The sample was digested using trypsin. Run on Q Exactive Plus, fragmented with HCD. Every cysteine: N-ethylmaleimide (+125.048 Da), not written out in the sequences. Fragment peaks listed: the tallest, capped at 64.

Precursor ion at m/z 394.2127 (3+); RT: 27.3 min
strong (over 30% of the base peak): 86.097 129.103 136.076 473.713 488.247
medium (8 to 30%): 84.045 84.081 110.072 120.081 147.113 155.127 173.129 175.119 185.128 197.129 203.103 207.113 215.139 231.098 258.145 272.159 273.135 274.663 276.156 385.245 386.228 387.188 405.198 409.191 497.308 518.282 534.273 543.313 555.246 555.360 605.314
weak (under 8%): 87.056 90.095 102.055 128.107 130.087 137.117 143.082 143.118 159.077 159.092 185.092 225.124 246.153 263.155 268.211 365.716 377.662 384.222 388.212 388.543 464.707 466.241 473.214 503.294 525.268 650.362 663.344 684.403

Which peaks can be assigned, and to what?
84.045 -> imm(E-H2O), 84.081 -> imm(K-NH3), 86.097 -> imm(L/I), 87.056 -> imm(N), 102.055 -> imm(E), 129.103 -> y1-H2O, 130.087 -> y1-NH3, 136.076 -> imm(Y), 147.113 -> y1, 203.103 -> y3++, 258.145 -> y2-H2O, 276.156 -> y2, 387.188 -> y3-H2O, 388.212 -> parent-H2O+++, 388.543 -> parent-H2O+++ isotope, 405.198 -> y3, 518.282 -> y4, 525.268 -> y9-H2O++, 534.273 -> y9++, 605.314 -> y5, 663.344 -> b6

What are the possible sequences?
LKNYGSIQ[+0.9840]EK - 99%

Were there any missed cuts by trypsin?
1, after K2.

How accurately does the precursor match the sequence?
Calculated m/z: 394.2118; error: +2.3 ppm.

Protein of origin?
Very long-chain specific acyl-CoA dehydrogenase, mitochondrial (CG7461-RB, C9QPI7), residues 363 to 372 (shared; other genes: 1).

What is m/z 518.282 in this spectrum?
Ion: y4. m/z: 518.282. Corresponds to the last 4 residues (IQEK), charge 1+.